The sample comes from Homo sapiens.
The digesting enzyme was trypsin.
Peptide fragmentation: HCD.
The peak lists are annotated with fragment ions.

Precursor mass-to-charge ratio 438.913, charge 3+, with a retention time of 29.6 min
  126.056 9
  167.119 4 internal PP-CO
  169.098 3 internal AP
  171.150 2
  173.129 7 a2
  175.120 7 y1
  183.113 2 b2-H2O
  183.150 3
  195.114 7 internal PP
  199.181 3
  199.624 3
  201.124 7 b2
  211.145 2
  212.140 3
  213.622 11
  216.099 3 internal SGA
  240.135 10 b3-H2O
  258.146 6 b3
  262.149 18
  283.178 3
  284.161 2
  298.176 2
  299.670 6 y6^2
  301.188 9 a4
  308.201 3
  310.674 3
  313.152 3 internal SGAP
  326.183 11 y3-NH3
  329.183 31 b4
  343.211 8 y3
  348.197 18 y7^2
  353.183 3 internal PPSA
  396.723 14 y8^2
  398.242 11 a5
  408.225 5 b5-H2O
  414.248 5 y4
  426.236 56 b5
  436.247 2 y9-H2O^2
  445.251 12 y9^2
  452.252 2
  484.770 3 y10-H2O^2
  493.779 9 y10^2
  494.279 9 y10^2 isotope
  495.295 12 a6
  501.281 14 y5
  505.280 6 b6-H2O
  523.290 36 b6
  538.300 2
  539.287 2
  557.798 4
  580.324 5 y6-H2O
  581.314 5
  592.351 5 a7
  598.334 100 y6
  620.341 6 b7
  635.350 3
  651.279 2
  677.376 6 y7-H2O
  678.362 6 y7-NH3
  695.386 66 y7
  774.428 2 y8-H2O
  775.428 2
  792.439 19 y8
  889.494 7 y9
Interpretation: LSGAPPPPPSAPAR
Certainty: very strong
Modified residues: none
Formula: C59H95N17O17
Calculated monoisotopic mass: 1313.7092 Da
Share of listed intensity explained: 86%
Backbone bonds with an ion: 11 of 13
From protein: BLOC-1-related complex subunit 6 (BORCS6, Q96GS4)
Protein positions: 227-240